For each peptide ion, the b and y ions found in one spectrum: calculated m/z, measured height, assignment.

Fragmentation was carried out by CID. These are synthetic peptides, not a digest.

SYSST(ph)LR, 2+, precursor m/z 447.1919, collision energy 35
#1 175.119 3 = y1
#2 251.103 34 = b2
#3 288.203 4 = y2
#4 322.144 2 = y5^2
#5 338.135 5 = b3
#6 403.676 2 = y6^2
#7 425.167 5 = b4
#8 469.217 2 = y3
#9 556.249 9 = y4
#10 643.281 100 = y5

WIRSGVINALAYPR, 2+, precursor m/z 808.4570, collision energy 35
#1 272.172 18 = y2
#2 300.171 3 = b2
#3 435.235 10 = y3
#4 456.272 16 = b3
#5 463.764 1 = b8^2
#6 499.283 10 = b9^2
#7 506.272 14 = y4
#8 508.798 2 = y9^2
#9 537.309 1 = y10^2
#10 543.304 5 = b4
#11 555.825 4 = b10^2
#12 580.825 1 = y11^2
#13 591.343 2 = b11^2
#14 600.325 2 = b5
#15 619.356 12 = y5
#16 658.875 25 = y12^2
#17 672.875 4 = b12^2
#18 690.393 15 = y6
#19 699.394 8 = b6
#20 715.417 17 = y13^2
#21 721.401 2 = b13^2
#22 804.436 2 = y7
#23 812.478 3 = b7
#24 917.520 39 = y8
#25 926.521 9 = b8
#26 997.558 18 = b9
#27 1016.589 12 = y9
#28 1073.610 42 = y10
#29 1110.642 18 = b10
#30 1160.642 100 = y11
#31 1181.679 42 = b11
#32 1316.743 19 = y12
#33 1344.742 49 = b12
#34 1441.795 8 = b13

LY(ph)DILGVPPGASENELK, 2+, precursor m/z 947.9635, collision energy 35
#1 472.148 2 = b3
#2 585.232 3 = b4
#3 698.316 3 = b5
#4 755.338 4 = b6
#5 847.416 1 = y8
#6 854.406 64 = b7
#7 1041.521 100 = y10
#8 1140.589 2 = y11
#9 1197.611 6 = y12
#10 1310.695 1 = y13

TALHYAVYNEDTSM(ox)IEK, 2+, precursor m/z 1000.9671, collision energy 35
#1 389.239 3 = y3
#2 423.235 16 = b4
#3 536.275 4 = y4
#4 541.737 3 = y9^2
#5 586.298 40 = b5
#6 623.307 7 = y5
#7 639.293 11 = b11^2
#8 657.336 46 = b6
#9 724.355 24 = y6
#10 756.404 69 = b7
#11 789.853 3 = y13^2
#12 806.851 2 = b14^2
#13 839.382 17 = y7
#14 858.383 78 = y14^2
#15 863.393 4 = b15^2
#16 914.925 17 = y15^2
#17 919.467 48 = b8
#18 927.914 17 = b16^2
#19 950.443 5 = y16^2
#20 1033.510 15 = b9
#21 1082.467 48 = y9
#22 1162.553 13 = b10
#23 1245.530 100 = y10
#24 1277.580 31 = b11
#25 1344.599 50 = y11
#26 1378.627 6 = b12
#27 1415.636 79 = y12
#28 1465.659 3 = b13
#29 1578.699 47 = y13
#30 1612.695 4 = b14
#31 1715.758 4 = y14
#32 1725.779 9 = b15
#33 1854.821 3 = b16

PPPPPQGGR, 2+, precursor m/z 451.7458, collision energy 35
#1 195.113 6 = b2
#2 257.640 5 = y5^2
#3 306.167 19 = y6^2
#4 354.693 100 = y7^2
#5 403.219 54 = y8^2
#6 417.220 2 = y4
#7 514.273 8 = y5
#8 611.326 2 = y6
#9 614.330 1 = b6
#10 708.379 24 = y7
#11 805.432 2 = y8

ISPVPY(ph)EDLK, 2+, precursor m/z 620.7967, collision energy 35
#1 201.123 1 = b2
#2 260.197 2 = y2
#3 397.245 6 = b4
#4 422.678 4 = y6^2
#5 520.739 100 = y8^2
#6 564.255 8 = y9^2
#7 844.349 33 = y6
#8 943.417 1 = y7
#9 981.396 2 = b8
#10 1040.470 5 = y8

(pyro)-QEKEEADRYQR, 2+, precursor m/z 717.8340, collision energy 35
#1 241.082 2 = b2
#2 303.178 5 = y2
#3 369.177 10 = b3
#4 404.707 9 = y6^2
#5 466.241 53 = y3
#6 469.228 34 = y7^2
#7 498.219 19 = b4
#8 533.749 12 = y8^2
#9 597.797 75 = y9^2
#10 622.342 100 = y4
#11 627.262 15 = b5
#12 630.778 5 = b10^2
#13 662.318 4 = y10^2
#14 698.299 4 = b6
#15 737.369 2 = y5
#16 808.406 13 = y6
#17 813.326 66 = b7
#18 937.449 7 = y7
#19 969.427 12 = b8
#20 1132.491 5 = b9
#21 1260.549 31 = b10

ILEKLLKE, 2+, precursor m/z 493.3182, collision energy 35
#1 148.060 5 = y1
#2 227.175 33 = b2
#3 276.155 21 = y2
#4 315.713 2 = y5^2
#5 356.218 7 = b3
#6 380.234 9 = y6^2
#7 389.239 9 = y3
#8 419.792 30 = b7^2
#9 436.776 30 = y7^2
#10 484.313 100 = b4
#11 502.324 7 = y4
#12 597.397 16 = b5
#13 630.419 23 = y5
#14 710.481 44 = b6
#15 759.461 88 = y6
#16 838.576 20 = b7
#17 872.545 17 = y7

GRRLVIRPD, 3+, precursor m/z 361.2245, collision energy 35
#1 185.619 39 = b3^2
#2 214.130 9 = b2
#3 231.098 30 = y2
#4 242.161 9 = b4^2
#5 291.695 9 = b5^2
#6 348.237 22 = b6^2
#7 370.231 4 = b3
#8 387.199 17 = y3
#9 426.288 30 = b7^2
#10 434.772 22 = y7^2
#11 483.315 35 = b4
#12 500.283 100 = y4
#13 599.351 22 = y5
#14 712.435 17 = y6